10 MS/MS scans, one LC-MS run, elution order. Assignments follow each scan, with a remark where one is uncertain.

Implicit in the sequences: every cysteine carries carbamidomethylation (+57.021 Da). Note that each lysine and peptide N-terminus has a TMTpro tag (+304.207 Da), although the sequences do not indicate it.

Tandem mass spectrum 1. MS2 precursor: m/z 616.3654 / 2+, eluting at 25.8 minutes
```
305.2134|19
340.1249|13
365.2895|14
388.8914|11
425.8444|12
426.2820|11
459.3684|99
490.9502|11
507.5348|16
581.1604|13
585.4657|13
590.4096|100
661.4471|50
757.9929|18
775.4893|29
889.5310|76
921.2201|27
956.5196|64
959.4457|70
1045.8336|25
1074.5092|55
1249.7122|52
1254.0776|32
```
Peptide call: no confident match

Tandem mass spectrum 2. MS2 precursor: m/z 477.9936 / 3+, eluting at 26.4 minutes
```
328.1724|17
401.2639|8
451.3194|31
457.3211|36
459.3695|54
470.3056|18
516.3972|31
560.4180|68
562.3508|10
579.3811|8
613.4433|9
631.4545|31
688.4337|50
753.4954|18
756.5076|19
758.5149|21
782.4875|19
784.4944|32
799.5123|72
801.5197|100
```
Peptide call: no reliable match

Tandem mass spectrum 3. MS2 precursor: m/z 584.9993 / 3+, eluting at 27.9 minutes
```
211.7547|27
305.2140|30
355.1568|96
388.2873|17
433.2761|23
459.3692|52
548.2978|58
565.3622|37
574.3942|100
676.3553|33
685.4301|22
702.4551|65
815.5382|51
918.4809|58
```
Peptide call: QDGAIENRNK
Confidence: 0.90
Share of listed intensity explained: 36%; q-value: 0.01; Stretches of unproven order: G3-A4, I5-E6, N7-R8, N9-K10
Assigned peaks:
305.2140 cleaved tag
433.2761 b1
548.2978 b2
565.3622 y2
676.3553 b4
918.4809 b6

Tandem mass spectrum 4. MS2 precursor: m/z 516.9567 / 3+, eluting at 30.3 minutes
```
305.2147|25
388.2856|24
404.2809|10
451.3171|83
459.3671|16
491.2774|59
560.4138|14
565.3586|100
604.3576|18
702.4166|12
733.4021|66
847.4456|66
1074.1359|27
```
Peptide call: ADLENHNK
Confidence: 0.95
Share of listed intensity explained: 83%; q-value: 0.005; Stretches of unproven order: A1-D2
Assigned peaks:
305.2147 cleaved tag
451.3171 y1
491.2774 b2
565.3586 y2
604.3576 b3
702.4166 y3
733.4021 b4
847.4456 b5

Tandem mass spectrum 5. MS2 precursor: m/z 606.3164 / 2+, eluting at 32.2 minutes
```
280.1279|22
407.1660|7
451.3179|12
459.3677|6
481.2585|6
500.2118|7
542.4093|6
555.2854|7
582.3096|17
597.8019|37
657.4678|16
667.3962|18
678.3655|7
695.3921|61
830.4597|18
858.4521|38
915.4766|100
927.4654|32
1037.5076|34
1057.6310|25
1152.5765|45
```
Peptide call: unidentified

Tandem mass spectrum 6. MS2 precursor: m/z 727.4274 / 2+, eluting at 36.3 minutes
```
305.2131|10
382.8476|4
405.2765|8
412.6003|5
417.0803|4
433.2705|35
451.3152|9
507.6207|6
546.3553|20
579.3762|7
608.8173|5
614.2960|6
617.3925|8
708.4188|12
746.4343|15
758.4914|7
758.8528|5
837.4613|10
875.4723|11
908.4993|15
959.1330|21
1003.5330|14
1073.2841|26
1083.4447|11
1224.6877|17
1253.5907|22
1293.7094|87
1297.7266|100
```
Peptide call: QLAEEQK
Confidence: 0.75
Next best: QLAEEAGK, 0.15
Assigned peaks under the best match:
305.2131 cleaved tag
405.2765 a1
433.2705 b1
451.3152 y1
546.3553 b2
579.3762 y2
617.3925 b3
708.4188 y3
746.4343 b4
837.4613 y4
875.4723 b5
908.4993 y5
1003.5330 b6

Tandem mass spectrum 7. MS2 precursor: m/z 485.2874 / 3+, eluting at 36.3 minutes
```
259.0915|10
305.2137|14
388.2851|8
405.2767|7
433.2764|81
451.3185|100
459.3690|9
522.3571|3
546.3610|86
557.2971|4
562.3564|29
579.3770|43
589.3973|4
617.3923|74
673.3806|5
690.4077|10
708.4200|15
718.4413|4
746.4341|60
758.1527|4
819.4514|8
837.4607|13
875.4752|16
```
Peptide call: QLAEEQK
Confidence: 0.85
Next best: LQAEEQK, 0.10
Share of listed intensity explained: 90%; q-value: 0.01; Stretches of unproven order: none
Assigned peaks under the best match:
259.0915 internal-EE
305.2137 cleaved tag
405.2767 a1
433.2764 b1
451.3185 y1
546.3610 b2
579.3770 y2
589.3973 a3
617.3923 b3
690.4077 y3-H2O
708.4200 y3
718.4413 a4
746.4341 b4
819.4514 y4-H2O
837.4607 y4
875.4752 b5

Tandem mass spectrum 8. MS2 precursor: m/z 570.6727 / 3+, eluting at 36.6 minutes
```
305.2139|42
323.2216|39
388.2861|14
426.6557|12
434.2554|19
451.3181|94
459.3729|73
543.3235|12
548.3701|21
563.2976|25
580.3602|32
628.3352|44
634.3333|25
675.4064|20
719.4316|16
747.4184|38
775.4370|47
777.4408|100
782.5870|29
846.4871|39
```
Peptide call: EEALVQREK
Confidence: 0.98
Share of listed intensity explained: 45%; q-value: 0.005; Stretches of unproven order: Q6-R7
Assigned peaks:
305.2139 cleaved tag
434.2554 b1
451.3181 y1
563.2976 b2
580.3602 y2
634.3333 b3
719.4316 y3-NH3
747.4184 b4
846.4871 b5

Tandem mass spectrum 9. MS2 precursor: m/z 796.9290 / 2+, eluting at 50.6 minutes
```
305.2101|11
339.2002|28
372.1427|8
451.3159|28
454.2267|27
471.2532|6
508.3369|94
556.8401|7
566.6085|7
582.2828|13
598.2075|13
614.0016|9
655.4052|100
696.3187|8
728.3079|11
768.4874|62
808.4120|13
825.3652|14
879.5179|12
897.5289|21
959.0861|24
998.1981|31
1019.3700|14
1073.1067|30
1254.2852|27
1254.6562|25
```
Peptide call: none found

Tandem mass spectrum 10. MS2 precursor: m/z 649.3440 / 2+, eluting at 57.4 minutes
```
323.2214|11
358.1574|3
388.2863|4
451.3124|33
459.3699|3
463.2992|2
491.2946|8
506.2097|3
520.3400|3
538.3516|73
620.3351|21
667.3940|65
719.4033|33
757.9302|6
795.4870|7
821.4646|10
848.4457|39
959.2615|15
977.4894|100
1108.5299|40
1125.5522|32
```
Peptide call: unassigned

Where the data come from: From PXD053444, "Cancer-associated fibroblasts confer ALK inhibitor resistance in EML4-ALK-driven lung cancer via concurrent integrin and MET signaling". Species: Homo sapiens. Recorded for this sample: run type: fraction series; extract: whole proteome (no phospho-enrichment); tmt channels: vehicle (DMSO) or ALK inhibitor (AL1), monoculture or coculture with fibroblasts, 4 replicates each; fraction: 10. Protein digestion was performed with trypsin. The instrument was Q Exactive.